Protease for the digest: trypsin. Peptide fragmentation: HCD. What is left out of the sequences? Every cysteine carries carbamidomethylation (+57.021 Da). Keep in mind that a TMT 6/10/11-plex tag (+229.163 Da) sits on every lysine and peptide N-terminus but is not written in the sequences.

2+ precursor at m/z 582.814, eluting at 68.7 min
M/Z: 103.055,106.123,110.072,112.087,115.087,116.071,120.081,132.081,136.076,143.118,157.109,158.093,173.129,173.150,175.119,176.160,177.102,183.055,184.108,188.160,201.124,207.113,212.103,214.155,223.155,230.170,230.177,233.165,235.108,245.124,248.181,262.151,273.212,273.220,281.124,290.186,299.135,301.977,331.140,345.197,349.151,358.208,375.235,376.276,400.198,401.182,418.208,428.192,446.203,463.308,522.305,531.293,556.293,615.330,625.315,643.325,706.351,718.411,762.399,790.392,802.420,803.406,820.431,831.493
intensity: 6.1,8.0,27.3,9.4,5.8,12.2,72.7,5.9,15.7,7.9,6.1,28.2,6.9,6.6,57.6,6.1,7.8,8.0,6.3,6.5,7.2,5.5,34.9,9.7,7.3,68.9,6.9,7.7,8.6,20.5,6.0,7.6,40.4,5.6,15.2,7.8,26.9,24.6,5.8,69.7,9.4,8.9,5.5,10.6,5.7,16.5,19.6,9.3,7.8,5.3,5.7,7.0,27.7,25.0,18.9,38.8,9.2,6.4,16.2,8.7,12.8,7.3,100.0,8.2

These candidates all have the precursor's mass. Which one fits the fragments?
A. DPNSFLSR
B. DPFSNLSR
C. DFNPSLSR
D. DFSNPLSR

(A)
In terms of matched b and y ions, the counts are 9 for A, 6 for B, 6 for C and 6 for D.

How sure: high, 99%
Explained peaks: 112.087: immonium R-NH3, 120.081: immonium F, 157.109: y1-H2O, 158.093: y1-NH3, 173.129: internal LS-CO, 175.119: y1, 184.108: internal PN-CO, 201.124: internal LS, 207.113: internal SF-CO, 212.103: internal PN, 230.170: intact tag, 235.108: internal SF, 245.124: y2-NH3, 262.151: y2, 281.124: internal PNS-H2O, 299.135: internal PNS, 331.140: internal NSF-H2O, 345.197: b1, 349.151: internal NSF, 358.208: y3-NH3, 375.235: y3, 446.203: internal PNSF, 522.305: y4, 556.293: b3, 615.330: a4, 625.315: b4-H2O, 643.325: b4, 706.351: y6-NH3, 762.399: a5, 790.392: b5, 802.420: y7-H2O, 803.406: y7-NH3, 820.431: y7